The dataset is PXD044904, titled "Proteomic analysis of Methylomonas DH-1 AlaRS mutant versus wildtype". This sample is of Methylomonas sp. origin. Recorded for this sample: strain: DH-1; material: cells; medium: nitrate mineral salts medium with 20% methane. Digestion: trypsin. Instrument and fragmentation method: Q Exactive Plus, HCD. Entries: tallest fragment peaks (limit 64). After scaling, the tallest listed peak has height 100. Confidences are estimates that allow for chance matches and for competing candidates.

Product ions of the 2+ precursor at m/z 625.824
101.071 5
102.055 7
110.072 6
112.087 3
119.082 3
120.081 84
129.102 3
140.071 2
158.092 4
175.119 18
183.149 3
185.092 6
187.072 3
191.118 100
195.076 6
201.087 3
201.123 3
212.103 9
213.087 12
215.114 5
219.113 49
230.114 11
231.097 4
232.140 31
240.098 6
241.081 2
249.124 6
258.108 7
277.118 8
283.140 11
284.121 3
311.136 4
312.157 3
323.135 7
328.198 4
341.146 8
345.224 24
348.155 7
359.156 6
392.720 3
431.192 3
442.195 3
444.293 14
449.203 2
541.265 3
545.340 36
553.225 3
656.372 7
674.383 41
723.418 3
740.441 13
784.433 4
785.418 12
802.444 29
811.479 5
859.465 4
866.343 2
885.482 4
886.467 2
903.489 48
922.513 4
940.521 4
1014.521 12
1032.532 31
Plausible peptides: {"AFETQETVIGR": "90%"}
Modified residues: none
Explained intensity: 86%
Backbone bonds with an ion: 9 of 10
Precursor neutral mass: 1249.633 Da
Order taken from the database: A1-F2
Explained peaks: 175.119: y1, 232.140: y2, 345.224: y3, 444.293: y4, 545.340: y5, 674.383: y6, 802.444: y7, 903.489: y8, 1032.532: y9, 219.113: b2, 348.155: b3, 449.203: b4, 158.092: y1-NH3, 215.114: y2-NH3, 328.198: y3-NH3, 656.372: y6-H2O, 784.433: y7-H2O, 785.418: y7-NH3, 392.720: y7-H2O++, 885.482: y8-H2O, 886.467: y8-NH3, 1014.521: y9-H2O, 431.192: b4-H2O, 191.118: a2, 201.123: internal TV, 212.103: internal TQ-H2O, 213.087: internal ET-H2O, 230.114: internal TQ, 231.097: internal ET, 240.098: internal QE-H2O, 249.124: internal FE-CO, 258.108: internal QE, 277.118: internal FE, 341.146: internal ETQ-H2O, 359.156: internal ETQ, 101.071: imm(Q), 102.055: imm(E), 112.087: imm(R-NH3), 120.081: imm(F)